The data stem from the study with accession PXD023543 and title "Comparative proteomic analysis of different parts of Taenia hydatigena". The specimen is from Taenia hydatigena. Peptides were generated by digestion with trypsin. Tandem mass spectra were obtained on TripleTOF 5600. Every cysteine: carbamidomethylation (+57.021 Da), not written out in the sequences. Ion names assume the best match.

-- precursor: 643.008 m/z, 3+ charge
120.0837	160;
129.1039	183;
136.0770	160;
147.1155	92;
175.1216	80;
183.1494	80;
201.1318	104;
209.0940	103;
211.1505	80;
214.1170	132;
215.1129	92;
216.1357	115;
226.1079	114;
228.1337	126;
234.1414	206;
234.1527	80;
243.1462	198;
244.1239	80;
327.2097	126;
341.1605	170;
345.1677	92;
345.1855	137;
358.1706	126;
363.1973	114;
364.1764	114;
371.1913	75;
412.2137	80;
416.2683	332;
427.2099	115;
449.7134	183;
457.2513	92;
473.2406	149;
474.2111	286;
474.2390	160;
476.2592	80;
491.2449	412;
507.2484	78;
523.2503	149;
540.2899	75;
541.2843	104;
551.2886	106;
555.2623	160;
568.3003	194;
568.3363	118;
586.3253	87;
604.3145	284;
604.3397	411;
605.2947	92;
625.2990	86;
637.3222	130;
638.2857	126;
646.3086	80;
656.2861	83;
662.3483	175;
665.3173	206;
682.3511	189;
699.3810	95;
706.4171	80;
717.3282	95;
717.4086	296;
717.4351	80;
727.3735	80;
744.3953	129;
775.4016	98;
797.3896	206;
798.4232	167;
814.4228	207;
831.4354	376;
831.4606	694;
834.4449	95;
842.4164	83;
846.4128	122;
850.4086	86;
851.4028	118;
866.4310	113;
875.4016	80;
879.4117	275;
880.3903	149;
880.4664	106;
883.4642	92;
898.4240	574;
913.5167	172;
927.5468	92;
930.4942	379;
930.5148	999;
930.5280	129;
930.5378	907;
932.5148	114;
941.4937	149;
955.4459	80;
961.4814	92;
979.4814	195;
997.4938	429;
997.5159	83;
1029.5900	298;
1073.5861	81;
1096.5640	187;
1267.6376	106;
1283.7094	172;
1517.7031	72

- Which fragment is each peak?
  147.1155 y1 +K, 234.1414 y2 +S, 491.2449 y4 +QE, 604.3397 y5 +L, 717.4086 y6 +L, 831.4606 y7 +N, 930.5280 y8 +V, 1029.5900 y9 +V, 243.1462 b2 +NK, 358.1706 b3 +D, 568.3003 b5 +PL, 682.3511 b6 +N, 797.3896 b7 +D, 898.4240 b8 +T, 449.7134 b8++, 997.4938 b9 +V, 1096.5640 b10 +V, 662.3483 b12++ +NL, 216.1357 y2-H2O, 473.2406 y4-H2O, 474.2111 y4-NH3, 586.3253 y5-H2O, 814.4228 y7-NH3, 913.5167 y8-NH3, 457.2513 y8-NH3++, 551.2886 b5-NH3, 665.3173 b6-NH3, 979.4814 b9-H2O, 637.3222 precursor-NH3+++, 371.1913 int. LQE

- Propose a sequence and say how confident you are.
  NKDPLNDTVVNLLQESK - near certain

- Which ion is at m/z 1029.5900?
  Identity of m/z 1029.5900: y9 - the last 9 residues (VVNLLQESK), charge 1+.

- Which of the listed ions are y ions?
  y1, y2, y4, y5, y6, y7, y8 and y9.

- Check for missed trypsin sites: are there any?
  1, namely after K2.